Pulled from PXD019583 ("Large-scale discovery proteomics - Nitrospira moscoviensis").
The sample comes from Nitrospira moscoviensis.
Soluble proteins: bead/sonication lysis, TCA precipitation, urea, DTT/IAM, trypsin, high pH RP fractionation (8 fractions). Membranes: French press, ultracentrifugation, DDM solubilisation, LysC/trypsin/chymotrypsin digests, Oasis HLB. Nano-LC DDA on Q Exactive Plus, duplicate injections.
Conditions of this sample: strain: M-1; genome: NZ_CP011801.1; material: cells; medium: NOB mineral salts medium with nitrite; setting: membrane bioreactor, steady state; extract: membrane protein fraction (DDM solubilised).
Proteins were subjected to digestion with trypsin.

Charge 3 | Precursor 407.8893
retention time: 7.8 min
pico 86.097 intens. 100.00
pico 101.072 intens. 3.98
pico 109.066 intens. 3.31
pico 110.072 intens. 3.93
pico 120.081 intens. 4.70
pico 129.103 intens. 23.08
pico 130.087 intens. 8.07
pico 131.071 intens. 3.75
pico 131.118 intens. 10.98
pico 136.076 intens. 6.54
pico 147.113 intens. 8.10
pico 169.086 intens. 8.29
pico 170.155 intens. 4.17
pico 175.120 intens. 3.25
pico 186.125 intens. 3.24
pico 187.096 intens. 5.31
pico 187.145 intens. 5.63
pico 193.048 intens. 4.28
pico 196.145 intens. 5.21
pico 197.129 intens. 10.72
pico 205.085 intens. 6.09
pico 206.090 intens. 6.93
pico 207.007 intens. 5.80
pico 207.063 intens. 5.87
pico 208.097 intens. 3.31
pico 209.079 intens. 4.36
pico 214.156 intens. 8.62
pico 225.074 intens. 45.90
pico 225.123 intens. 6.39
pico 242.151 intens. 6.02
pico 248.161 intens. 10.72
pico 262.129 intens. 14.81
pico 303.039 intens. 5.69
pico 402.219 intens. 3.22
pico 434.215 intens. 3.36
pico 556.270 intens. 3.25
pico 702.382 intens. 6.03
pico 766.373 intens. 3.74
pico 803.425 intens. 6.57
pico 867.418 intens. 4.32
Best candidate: IQLTGGKM[Oxidation]ETK
Reliability: firm, 99%
PTMs: oxidation on M8
Monoisotopic mass: 1220.6435 Da
Share of listed intensity explained: 53%
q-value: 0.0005
Organism: Nitrospira moscoviensis
Measured neutral mass: 1220.646 Da
Residues the ladder does not order: I1-Q2, G5-E9
Explained peaks:
- imm. L/I, 86.097
- imm. Q, 101.072
- y1-H2O, 129.103
- y1-NH3, 130.087
- y1, 147.113
- int(GK), 186.125
- a2, 214.156
- b2-NH3, 225.123
- b2, 242.151
- y2, 248.161
- precursor-NH3+++, 402.219
- y8++, 434.215
- y7-CH4SO, 702.382
- y7, 766.373
- y8-CH4SO, 803.425
- y8, 867.418